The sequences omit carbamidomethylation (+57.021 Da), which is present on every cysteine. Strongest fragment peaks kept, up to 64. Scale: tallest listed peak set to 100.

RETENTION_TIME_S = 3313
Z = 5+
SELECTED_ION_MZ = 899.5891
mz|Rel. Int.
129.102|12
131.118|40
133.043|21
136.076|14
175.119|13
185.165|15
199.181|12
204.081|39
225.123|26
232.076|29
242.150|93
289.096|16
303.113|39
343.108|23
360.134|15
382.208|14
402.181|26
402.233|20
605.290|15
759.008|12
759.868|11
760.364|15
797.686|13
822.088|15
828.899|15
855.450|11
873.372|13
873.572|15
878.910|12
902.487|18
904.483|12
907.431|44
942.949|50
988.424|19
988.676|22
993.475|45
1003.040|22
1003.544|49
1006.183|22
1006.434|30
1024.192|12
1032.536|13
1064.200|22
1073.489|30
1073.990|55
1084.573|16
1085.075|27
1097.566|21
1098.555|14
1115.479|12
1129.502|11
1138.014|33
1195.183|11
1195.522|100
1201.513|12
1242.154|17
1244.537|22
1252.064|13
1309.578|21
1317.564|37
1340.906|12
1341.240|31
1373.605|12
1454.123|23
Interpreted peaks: {"y1 +R": 175.119, "y7": 902.487, "y12++": 759.868, "y15++ +GTH": 907.431, "y15+++": 605.290, "y16++ +A": 942.949, "y17++ +T": 993.475, "y18++ +C": 1073.489, "y19++ +E": 1138.014, "y19+++": 759.008, "y20++ +D": 1195.522, "y21++ +I": 1252.064, "y22++ +D": 1309.578, "y23++ +Q": 1373.605, "y34+++": 1340.906, "b2 +IQ": 242.150, "b3 +C": 402.181, "y19-NH3++": 1129.502, "b2-NH3": 225.123, "internal CA-CO": 204.081, "internal CA": 232.076, "internal QC": 289.096, "internal CAA": 303.113, "internal QCA": 360.134, "imm(C(cam))": 133.043, "imm(Y)": 136.076, "y12++ M+1": 760.364, "y18++ M+1": 1073.990, "y34+++ M+1": 1341.240}
Interpretation: IQCAAGYEQSEHNVCQDIDECTAGTHNCRADQVCINLR picked at isotope +1
Chance of being right: 0.70
Also possible: IQCAAGYEQSEHN[Deamidated]VCQDIDECTAGTHNCRADQVCINLR (0.10); IQCAAGYEQSEHNVCQ[Deamidated]DIDECTAGTHNCRADQVCINLR (0.05); IQCAAGYEQ[Deamidated]SEHNVCQDIDECTAGTHNCRADQVCINLR (0.05)
Source protein: EGF-containing fibulin-like extracellular matrix protein 1 (EFEMP1, Q12805); Residues: 157-194; Protein's organism: Homo sapiens; Measured neutral mass: 4492.909 Da (M+1 peak)

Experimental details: The origin of the sample is Homo sapiens. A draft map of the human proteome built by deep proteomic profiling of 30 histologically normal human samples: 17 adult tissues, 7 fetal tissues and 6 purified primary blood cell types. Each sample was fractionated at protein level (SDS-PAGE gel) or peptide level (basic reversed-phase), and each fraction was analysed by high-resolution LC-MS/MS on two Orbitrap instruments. The sample: clinical group: histologically normal; time: fetal; material: gut; extract: basic reversed-phase peptide fractionation; method: basic reversed-phase fractionation, LTQ Orbitrap Elite; fraction: 01. Enzymatic digestion was performed using trypsin. Fragmentation was done with HCD.